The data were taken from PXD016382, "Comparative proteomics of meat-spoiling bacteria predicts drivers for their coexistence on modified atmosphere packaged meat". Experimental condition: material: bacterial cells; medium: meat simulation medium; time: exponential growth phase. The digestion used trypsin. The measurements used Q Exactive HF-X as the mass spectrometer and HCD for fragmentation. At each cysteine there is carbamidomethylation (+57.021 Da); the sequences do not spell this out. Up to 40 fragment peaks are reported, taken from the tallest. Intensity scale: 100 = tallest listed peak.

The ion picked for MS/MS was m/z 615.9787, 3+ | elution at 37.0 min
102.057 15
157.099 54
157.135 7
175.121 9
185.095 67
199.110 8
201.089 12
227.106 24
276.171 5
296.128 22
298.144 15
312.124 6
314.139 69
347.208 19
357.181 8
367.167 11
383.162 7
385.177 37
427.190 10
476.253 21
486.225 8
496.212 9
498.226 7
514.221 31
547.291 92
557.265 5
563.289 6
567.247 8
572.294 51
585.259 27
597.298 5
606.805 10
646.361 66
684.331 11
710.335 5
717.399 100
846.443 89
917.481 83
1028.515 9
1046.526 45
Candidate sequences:
- AILEGNEYTVHNAETGK - 60%
Observed mass: 1844.914 Da
Peak labels:
m/z 710.335: y13++
m/z 157.135: a2